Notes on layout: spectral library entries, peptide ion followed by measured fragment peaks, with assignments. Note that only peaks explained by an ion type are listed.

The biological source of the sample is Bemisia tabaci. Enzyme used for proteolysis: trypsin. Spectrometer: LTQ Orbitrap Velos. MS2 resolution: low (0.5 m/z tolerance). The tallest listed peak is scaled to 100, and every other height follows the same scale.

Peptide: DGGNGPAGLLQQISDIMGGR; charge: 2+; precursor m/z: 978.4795
  420.35 30 "y4"
  533.23 31 "y5"
  648.34 25 "y6"
  722.30 21 "b9-NH3"
  735.35 100 "y7"
  736.38 21 "y7 isotope"
  778.35 23 "y15^2+"
  806.85 28 "y16^2+"
  834.36 17 "b10-H2O"
  835.32 20 "b10-NH3"
  848.50 37 "y8"
  849.45 15 "y8 isotope"
  864.11 16 "y17^2+"
  892.41 10 "y18^2+"
  921.21 17 "y19^2+"
  959.40 43 "y9-NH3"
  960.43 31 "y9-NH3 isotope"
  969.30 12 "parent-H2O^2+"
  1087.41 10 "y10-NH3"
  1091.34 11 "b12-NH3"
  1104.42 62 "y10"
  1105.42 25 "y10 isotope"
  1108.41 12 "b12"
  1204.43 27 "b13-NH3"
  1205.45 18 "b13-NH3 isotope"
  1217.46 69 "y11"
  1218.50 31 "y11 isotope"
  1221.45 27 "b13"
  1222.56 15 "b13 isotope"
  1330.51 12 "y12"
  1387.58 35 "y13"
  1388.56 18 "y13 isotope"
  1423.51 10 "b15"
  1519.55 11 "b16-NH3"
  1536.63 14 "b16"
Confidence in the match: 0.99

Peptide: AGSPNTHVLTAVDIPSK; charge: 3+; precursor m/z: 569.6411
  489.84 33 "b10^2+"
  516.34 100 "b11-H2O^2+"
  525.35 48 "b11^2+"
  559.27 72 "y5"
  658.31 75 "y6"
  659.39 21 "y6 isotope"
  729.41 29 "y7"
  746.53 40 "y14^2+"
  830.37 34 "y8"
  831.52 20 "y8 isotope"
Confidence in the match: 0.99

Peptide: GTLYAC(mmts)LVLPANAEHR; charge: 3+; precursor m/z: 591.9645
  435.33 3 "b4"
  454.43 5 "y8^2+"
  478.32 16 "a5"
  488.28 2 "b5-H2O"
  503.86 6 "y9^2+"
  506.30 4 "b5"
  539.38 33 "b10^2+ or y14^3+"
  560.40 5 "y10^2+"
  565.72 10 "b11-H2O^2+"
  634.93 31 "y11^2+"
  670.51 56 "y12^2+"
  752.04 100 "y13^2+"
  794.32 5 "y7"
  795.39 2 "y7 isotope"
  808.57 49 "y14^2+"
Confidence in the match: 0.99

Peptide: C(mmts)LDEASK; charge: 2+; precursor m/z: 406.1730
  234.27 1 "y2"
  235.18 20 "a2"
  263.23 12 "b2"
  305.33 1 "y3"
  549.28 100 "y5"
  550.10 2 "y5 isotope"
Confidence in the match: 0.90